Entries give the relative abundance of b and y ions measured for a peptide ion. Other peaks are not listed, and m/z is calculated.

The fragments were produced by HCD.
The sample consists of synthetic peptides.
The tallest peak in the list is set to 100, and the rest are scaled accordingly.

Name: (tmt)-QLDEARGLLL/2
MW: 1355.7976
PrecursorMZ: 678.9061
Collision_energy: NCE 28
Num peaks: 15
132.10 2 y1+
245.19 18 y2+
358.23 35 b1+
471.31 14 b2+
471.76 42 b6++
500.27 6 b7++
556.82 21 b8++
586.34 100 b3+
613.36 83 b9++
642.43 64 y6+
715.38 57 b4+
771.47 64 y7+
786.42 4 b5+
886.50 9 y8+
999.58 17 y9+

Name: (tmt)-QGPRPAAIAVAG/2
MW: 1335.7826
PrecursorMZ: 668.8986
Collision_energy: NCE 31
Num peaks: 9
147.08 2 y2+
358.23 1 b1+
510.81 3 b8++
546.33 16 b9++
595.86 27 b10++
631.38 16 b11++
668.40 7 b4+
669.39 100 y8+
1091.65 3 b9+

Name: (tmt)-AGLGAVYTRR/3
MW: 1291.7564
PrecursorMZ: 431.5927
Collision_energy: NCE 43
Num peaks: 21
166.11 3 y2++
175.12 76 y1+
216.64 3 y3++
298.17 8 y4++
301.21 15 b1+
331.22 3 y2+
347.70 4 y5++
358.23 58 b2+
383.22 2 y6++
411.73 5 y7++
432.27 7 y3+
468.27 3 y8++
471.31 33 b3+
496.79 8 y9++
528.33 100 b4+
559.83 2 b9++
595.33 8 y4+
599.37 43 b5+
694.40 1 y5+
698.44 6 b6+
822.46 2 y7+

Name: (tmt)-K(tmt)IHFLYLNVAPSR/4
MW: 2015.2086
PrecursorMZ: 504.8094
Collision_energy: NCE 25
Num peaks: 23
175.12 7 y1+
180.11 9 y3++
215.62 5 y4++
328.88 9 b4+++
359.20 82 y3+
366.58 18 b5+++
419.29 16 b3++
420.93 32 b6+++
430.24 61 y4+
458.63 11 b7+++
477.27 2 y12+++
492.82 25 b4++
496.64 61 b8+++
529.31 27 y5+
529.67 16 b9+++
549.37 52 b5++
630.90 80 b6++
643.35 41 y6+
687.44 39 b7++
744.46 100 b8++
756.44 11 y7+
793.99 14 b9++
919.50 7 y8+

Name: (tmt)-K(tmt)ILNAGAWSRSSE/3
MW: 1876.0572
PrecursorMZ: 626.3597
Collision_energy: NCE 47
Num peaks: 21
148.06 23 y1+
235.09 12 y2+
294.22 100 b1++
350.76 44 b2++
407.30 30 b3++
464.32 49 b4++
478.23 6 y4+
499.84 23 b5++
528.35 76 b6++
563.87 15 b7++
565.26 16 y5+
587.43 37 b1+
700.51 4 b2+
751.34 7 y6+
822.37 6 y7+
879.40 14 y8+
927.64 5 b4+
950.43 8 y9+
998.68 5 b5+
1064.48 7 y10+
1177.56 6 y11+

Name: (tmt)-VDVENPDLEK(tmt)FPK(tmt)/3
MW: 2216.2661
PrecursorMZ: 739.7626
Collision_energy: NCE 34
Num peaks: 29
329.24 23 b1+
376.28 24 y1+
444.27 88 b2+
473.33 100 y2+
489.33 17 y4++
543.33 23 b3+
553.85 7 y5++
610.39 42 y6++
620.40 26 y3+
667.91 2 y7++
672.38 43 b4+
716.43 20 y8++
773.46 8 y9++
786.42 46 b5+
799.45 14 b10++
837.98 4 y10++
872.98 8 b11++
883.47 4 b6+
887.51 6 y11++
945.02 5 y12++
977.65 8 y4+
998.50 38 b7+
1106.70 4 y5+
1111.58 7 b8+
1219.78 3 y6+
1240.63 12 b9+
1334.81 2 y7+
1431.86 7 y8+
1889.04 1 y12+